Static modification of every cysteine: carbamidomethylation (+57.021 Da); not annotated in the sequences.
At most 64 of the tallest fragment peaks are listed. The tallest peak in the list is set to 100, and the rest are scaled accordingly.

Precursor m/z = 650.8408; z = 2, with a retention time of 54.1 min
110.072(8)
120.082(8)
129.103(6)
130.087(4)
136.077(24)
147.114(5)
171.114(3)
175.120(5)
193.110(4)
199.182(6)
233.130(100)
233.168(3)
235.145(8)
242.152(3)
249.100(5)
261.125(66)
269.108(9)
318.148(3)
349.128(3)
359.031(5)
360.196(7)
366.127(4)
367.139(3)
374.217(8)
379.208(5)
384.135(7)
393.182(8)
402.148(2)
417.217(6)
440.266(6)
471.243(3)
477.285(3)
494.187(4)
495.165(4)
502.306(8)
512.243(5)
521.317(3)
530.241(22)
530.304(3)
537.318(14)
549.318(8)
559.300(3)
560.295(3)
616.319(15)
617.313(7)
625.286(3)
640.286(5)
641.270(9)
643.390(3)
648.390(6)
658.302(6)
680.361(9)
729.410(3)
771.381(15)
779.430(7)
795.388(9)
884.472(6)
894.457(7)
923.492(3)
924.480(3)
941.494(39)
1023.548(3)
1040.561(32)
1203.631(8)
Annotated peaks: 233.130 [a2], 261.125 [b2], 941.494 [y8], 1040.561 [y9], 136.077 [imm Y], 530.241 [y4], 771.381 [y6], 269.108 [int. HM], 641.270 [y5-NH3], 502.306 [a5], 1203.631 [y10], 393.182 [y3], 110.072 [imm H], 360.196 [b3], 384.135 [int. HMD], 129.103 [y1-H2O], 884.472 [y7], 658.302 [y5], 417.217 [b4], 640.286 [y5-H2O], 147.114 [y1], 130.087 [y1-NH3], 171.114 [int. GL], 923.492 [y8-H2O], 471.243 [y8 2+], 242.152 [int. LQ], 1023.548 [y9-NH3], 643.390 [b6], 924.480 [y8-NH3], 530.304 [b5]
Leading candidate: PYVGLLQHMDK
Posterior probability: 99%
Explained intensity: 69% | Cleavages seen: 9 of 10 | Species: Homo sapiens | Precursor neutral mass: 1299.667 Da | Order taken from the database: M9-D10

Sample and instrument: Source organism: Homo sapiens. The data were collected using HCD fragmentation.